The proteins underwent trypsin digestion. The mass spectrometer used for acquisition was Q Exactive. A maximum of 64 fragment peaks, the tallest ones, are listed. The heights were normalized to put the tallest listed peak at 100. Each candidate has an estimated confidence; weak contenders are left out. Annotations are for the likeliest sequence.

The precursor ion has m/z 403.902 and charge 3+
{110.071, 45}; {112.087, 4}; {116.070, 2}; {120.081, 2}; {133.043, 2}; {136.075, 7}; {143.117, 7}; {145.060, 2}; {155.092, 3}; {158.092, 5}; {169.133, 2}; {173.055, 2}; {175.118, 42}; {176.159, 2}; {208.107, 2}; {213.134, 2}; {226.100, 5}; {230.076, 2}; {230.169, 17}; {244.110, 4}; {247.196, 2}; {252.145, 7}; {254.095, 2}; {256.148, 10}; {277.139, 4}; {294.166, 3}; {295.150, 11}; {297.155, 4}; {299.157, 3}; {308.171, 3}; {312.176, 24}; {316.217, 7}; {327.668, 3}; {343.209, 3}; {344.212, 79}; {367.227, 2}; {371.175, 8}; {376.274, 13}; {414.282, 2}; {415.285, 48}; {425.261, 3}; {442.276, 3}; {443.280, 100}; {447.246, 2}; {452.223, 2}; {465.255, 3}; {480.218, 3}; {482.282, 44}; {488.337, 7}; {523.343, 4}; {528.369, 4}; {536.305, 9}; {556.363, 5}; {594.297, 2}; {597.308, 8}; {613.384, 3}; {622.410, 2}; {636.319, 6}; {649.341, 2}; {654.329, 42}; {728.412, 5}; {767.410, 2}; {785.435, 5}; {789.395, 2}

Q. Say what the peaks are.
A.
175.12,y1 +R
312.18,y2 +H
425.26,y3 +I
213.13,y3++
482.28,y4 +G
597.31,y5 +D
299.16,y5++
654.33,y6 +G
327.67,y6++
767.41,y7 +I
344.21,b1 +[+229.1629]-N
443.28,b2 +V
556.36,b3 +I
613.38,b4 +G
728.41,b5 +D
785.44,b6 +G
158.09,y1-NH3
294.17,y2-H2O
295.15,y2-NH3
465.26,y4-NH3
636.32,y6-H2O
316.22,a1
415.29,a2
528.37,a3
145.06,int(GD-CO)
173.06,int(GD)
230.08,int(GDG)
308.17,int(GIH)
110.07,immonium H
112.09,immonium R-NH3
230.17,whole tag

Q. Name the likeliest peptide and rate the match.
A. [+229.1629]-NVIGDGIHR [99%]

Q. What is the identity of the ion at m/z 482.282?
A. What appears at m/z 482.282 is y4, namely the last 4 residues (GIHR), charge 1+.

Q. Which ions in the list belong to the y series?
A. y1, y2, y3, y4, y5, y6 and y7.

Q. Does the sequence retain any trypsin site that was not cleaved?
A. The peptide contains none.

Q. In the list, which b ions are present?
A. b1, b2, b3, b4, b5 and b6.